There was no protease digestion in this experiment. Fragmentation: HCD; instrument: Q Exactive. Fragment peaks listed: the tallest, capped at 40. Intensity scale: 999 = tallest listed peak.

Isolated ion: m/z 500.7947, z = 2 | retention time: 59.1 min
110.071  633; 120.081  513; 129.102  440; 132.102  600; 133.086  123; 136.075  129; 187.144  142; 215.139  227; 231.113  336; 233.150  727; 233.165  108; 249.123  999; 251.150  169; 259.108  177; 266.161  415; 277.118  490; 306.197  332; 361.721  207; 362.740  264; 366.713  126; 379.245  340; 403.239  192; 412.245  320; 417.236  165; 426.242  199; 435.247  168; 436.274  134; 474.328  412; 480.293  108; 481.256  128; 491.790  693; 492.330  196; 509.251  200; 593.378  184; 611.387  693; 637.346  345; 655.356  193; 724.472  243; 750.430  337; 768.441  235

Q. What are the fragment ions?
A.
mz,ion
132.10,y(1) +L
233.15,y(2) +T
474.33,y(4) +KI
611.39,y(5) +H
306.20,y(5)^2
724.47,y(6) +I
362.74,y(6)^2
436.27,y(7)^2 +F
277.12,b(2) +EF
655.36,b(5) +IHK
768.44,b(6) +I
435.25,b(7)^2 +T
215.14,y(2)-H2O
593.38,y(5)-H2O
259.11,b(2)-H2O
509.25,b(4)-H2O
637.35,b(5)-H2O
750.43,b(6)-H2O
426.24,b(7)-H2O^2
249.12,a(2)
491.79,parent-H2O^2
251.15,int IH
266.16,int HK
379.25,int IHK
480.29,int HKIT
492.33,int IHKI
110.07,imm. H
120.08,imm. F

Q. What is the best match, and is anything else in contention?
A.
#1 EFIHKITL (prob. 0.99)

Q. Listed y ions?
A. y1, y2, y4, y5, y6 and y7.

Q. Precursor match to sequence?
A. Using the theoretical m/z of 500.7949, one obtains an error of -0.5 ppm.